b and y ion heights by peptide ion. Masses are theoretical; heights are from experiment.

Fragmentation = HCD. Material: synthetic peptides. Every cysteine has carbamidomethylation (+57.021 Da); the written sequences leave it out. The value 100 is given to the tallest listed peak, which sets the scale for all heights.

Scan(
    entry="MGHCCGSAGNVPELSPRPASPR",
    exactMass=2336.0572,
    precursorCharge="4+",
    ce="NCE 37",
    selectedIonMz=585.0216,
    peaks=[(175.119,7,"y1"),(272.172,2,"y2"),(326.128,2,"b3"),(390.727,5,"y7 2+"),(402.891,6,"y11 3+"),(434.243,4,"y8 2+"),(459.654,2,"b9 2+"),(486.159,2,"b4"),(490.785,22,"y9 2+"),(527.294,4,"y5"),(555.307,11,"y10 2+"),(603.833,100,"y11 2+"),(653.367,6,"y12 2+"),(710.389,3,"y13 2+"),(738.900,6,"y14 2+"),(774.418,2,"y15 2+"),(780.448,2,"y7"),(790.243,3,"b7"),(918.302,4,"b9"),(1032.344,8,"b10")]
)

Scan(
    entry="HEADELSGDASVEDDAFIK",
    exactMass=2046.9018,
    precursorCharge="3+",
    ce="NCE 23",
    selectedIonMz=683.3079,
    peaks=[(147.113,11,"y1"),(260.197,8,"y2"),(348.153,3,"b6 2+"),(391.669,14,"b7 2+"),(407.265,4,"y3"),(453.173,2,"b4"),(468.737,14,"y8 2+"),(477.694,25,"b9 2+"),(478.302,3,"y4"),(512.253,3,"y9 2+"),(513.212,21,"b10 2+"),(556.728,17,"b11 2+"),(582.215,15,"b5"),(677.312,66,"y13 2+"),(695.299,48,"b6"),(708.356,31,"y6"),(782.332,17,"b7"),(821.329,4,"b16 2+"),(837.399,100,"y7"),(839.353,9,"b8"),(936.467,41,"y8"),(954.380,36,"b9"),(1023.499,50,"y9"),(1025.417,18,"b10"),(1112.449,16,"b11")]
)

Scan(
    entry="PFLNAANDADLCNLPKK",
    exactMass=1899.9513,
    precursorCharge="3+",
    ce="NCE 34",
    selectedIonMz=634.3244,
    peaks=[(147.113,14,"y1"),(245.128,50,"b2"),(275.208,12,"y2"),(358.213,18,"b3"),(372.261,100,"y3"),(380.213,6,"y6 2+"),(436.755,8,"y7 2+"),(472.255,28,"b4"),(485.345,14,"y4"),(494.268,3,"y8 2+"),(529.787,4,"y9 2+"),(543.293,42,"b5"),(587.300,4,"y10 2+"),(599.388,21,"y5"),(614.330,20,"b6"),(644.322,5,"y11 2+"),(679.840,5,"y12 2+"),(715.359,4,"y13 2+"),(728.373,7,"b7"),(759.418,52,"y6"),(772.380,6,"y14 2+"),(828.922,5,"y15 2+"),(843.400,23,"b8"),(872.502,35,"y7"),(902.457,2,"y16 2+"),(914.437,2,"b9"),(987.529,42,"y8"),(1029.464,23,"b10"),(1058.566,18,"y9"),(1142.548,3,"b11"),(1173.593,13,"y10"),(1287.636,14,"y11"),(1358.673,8,"y12"),(1429.710,4,"y13")]
)

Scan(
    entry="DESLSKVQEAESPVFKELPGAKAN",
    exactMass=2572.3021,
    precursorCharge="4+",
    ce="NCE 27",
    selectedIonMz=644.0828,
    peaks=[(133.061,23,"y1"),(204.098,2,"y2"),(245.077,50,"b2"),(279.156,12,"y6 2+"),(332.109,16,"b3"),(424.243,4,"y12 3+"),(460.251,4,"y5"),(464.267,2,"y9 2+"),(508.748,3,"b9 2+"),(532.225,2,"b5"),(537.801,5,"y10 2+"),(544.267,3,"b10 2+"),(557.304,37,"y6"),(592.300,2,"b16 3+"),(608.788,2,"b11 2+"),(635.861,23,"y12 2+"),(638.670,16,"y18 3+"),(670.388,3,"y7"),(679.377,17,"y13 2+"),(681.369,9,"y19 3+"),(710.379,30,"y20 3+"),(743.899,11,"y14 2+"),(748.074,22,"y21 3+"),(759.388,7,"b7"),(777.085,100,"y22 3+"),(779.417,9,"y15 2+"),(799.431,5,"y8"),(814.423,4,"b23 3+"),(843.938,18,"y16 2+"),(907.968,4,"y17 2+"),(927.526,3,"y9"),(952.468,6,"b17 2+")]
)